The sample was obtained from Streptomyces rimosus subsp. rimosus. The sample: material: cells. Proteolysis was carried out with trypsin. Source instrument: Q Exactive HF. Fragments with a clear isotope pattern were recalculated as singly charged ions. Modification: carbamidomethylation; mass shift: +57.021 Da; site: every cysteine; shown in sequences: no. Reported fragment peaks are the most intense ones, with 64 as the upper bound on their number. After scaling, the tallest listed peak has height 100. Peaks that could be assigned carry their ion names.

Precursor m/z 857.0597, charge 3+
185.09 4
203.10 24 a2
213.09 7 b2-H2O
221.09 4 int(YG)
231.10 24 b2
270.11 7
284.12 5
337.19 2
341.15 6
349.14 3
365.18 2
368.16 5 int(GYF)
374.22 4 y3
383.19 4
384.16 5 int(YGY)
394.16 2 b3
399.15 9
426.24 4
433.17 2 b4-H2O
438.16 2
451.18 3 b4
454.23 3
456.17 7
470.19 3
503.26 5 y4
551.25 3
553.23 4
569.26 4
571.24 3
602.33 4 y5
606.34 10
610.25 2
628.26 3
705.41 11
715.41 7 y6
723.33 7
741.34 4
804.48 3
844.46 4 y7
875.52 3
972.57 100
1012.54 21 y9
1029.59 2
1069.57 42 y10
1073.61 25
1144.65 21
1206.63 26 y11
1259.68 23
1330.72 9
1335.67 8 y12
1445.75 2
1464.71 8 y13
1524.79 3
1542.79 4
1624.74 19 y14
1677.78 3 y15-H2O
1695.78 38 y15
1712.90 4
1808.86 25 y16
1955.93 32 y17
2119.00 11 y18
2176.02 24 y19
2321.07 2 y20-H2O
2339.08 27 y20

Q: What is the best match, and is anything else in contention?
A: TEYGYFLACEEHGPAELVEQAR
Posterior probability: 99%

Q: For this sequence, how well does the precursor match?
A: The m/z should be 857.0603 in theory, so the error is -0.7 ppm.